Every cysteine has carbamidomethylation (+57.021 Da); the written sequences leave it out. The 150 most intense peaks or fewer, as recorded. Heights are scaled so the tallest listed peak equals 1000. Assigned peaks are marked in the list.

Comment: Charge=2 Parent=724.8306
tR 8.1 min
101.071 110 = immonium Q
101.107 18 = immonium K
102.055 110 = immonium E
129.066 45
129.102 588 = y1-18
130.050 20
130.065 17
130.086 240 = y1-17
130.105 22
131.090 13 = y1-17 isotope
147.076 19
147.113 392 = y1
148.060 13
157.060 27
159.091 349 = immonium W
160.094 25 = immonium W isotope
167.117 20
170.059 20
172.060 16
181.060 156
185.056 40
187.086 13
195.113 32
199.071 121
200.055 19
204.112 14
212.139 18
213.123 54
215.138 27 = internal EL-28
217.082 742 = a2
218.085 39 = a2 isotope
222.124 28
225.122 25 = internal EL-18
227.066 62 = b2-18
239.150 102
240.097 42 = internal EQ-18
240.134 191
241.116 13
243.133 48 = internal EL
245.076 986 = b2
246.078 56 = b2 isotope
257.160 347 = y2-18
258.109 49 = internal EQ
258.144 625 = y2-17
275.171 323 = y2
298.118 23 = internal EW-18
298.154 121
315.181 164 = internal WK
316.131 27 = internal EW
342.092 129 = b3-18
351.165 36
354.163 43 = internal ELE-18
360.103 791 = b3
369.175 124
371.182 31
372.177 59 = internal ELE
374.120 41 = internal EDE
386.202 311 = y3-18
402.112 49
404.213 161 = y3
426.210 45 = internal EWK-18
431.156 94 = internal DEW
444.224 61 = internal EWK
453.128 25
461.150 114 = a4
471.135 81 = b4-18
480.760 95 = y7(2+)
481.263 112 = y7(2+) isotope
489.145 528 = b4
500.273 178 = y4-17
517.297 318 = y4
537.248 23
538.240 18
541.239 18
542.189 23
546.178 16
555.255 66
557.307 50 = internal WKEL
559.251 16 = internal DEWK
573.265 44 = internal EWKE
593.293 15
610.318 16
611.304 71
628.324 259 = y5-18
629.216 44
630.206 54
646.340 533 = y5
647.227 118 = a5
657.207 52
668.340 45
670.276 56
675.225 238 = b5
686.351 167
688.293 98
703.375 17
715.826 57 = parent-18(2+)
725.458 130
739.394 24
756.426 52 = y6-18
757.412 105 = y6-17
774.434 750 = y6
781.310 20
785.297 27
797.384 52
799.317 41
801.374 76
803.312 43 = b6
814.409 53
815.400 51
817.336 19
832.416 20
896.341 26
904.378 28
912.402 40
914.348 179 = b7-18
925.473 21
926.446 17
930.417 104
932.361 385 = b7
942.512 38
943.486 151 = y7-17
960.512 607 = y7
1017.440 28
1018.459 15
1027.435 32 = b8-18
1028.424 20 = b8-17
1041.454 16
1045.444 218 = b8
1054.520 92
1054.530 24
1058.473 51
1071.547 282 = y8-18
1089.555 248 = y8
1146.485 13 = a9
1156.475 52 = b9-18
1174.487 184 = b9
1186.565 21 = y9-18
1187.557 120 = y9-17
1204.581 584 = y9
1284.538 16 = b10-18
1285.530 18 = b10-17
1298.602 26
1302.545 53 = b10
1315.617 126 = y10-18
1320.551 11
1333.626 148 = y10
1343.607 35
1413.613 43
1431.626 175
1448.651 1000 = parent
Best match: DEDEWKELEQK, 99%
Mods: none
Elemental formula: C62H93N15O25
Theoretical neutral mass: 1447.6467 Da
Precursor error: -0.0 ppm
Intensity explained: 81%
Cleavages seen: 10 of 10
Precursor neutral mass: 1447.647 Da
Order not fixed by the main ion series: none

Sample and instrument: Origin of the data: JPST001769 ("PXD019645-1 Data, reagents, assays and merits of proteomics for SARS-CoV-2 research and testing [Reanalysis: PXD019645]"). Protein cleavage by trypsin. Measured on Orbitrap Fusion Lumos.